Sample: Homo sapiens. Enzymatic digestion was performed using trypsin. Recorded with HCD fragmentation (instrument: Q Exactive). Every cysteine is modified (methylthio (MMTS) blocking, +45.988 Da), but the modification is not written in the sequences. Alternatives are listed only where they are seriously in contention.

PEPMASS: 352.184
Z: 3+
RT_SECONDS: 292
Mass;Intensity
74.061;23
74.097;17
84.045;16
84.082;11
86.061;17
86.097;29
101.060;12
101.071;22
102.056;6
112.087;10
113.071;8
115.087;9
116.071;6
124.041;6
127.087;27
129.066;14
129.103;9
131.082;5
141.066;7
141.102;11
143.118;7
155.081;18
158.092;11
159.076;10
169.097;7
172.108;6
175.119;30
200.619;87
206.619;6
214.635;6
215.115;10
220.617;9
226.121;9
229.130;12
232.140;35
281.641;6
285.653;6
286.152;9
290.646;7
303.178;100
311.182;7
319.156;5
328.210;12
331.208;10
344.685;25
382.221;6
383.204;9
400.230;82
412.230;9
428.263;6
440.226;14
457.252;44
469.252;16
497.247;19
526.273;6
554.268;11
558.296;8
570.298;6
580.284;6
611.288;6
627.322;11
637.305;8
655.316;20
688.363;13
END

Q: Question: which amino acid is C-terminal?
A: Arginine, i.e. R.

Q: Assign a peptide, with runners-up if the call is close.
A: GPRGETGPAGR
Chance of being right: 99%
Alternative assignments: n/a

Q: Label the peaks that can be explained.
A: 74.061 is imm T, 84.045 is imm E-H2O, 101.071 is int. AG-CO, 102.056 is imm E, 112.087 is imm R-NH3, 127.087 is a2, 129.066 is int. AG, 131.082 is int. TG-CO, 141.066 is int. TG-H2O, 141.102 is int. PA-CO, 155.081 is b2, 158.092 is y1-NH3, 159.076 is int. TG, 169.097 is int. PA, 175.119 is y1, 200.619 is y4++, 215.115 is y2-NH3, 220.617 is y5-NH3++, 226.121 is int. GPA, 229.130 is y5++, 232.140 is y2, 286.152 is y3-NH3, 290.646 is b6-H2O++, 303.178 is y3, 311.182 is b3, 319.156 is b7-H2O++, 382.221 is y4-H2O, 383.204 is y4-NH3, 400.230 is y4, 440.226 is y5-NH3, 457.252 is y5, 469.252 is a5, 497.247 is b5, 558.296 is y6, 580.284 is b6-H2O, 627.322 is a7, 637.305 is b7-H2O, 655.316 is b7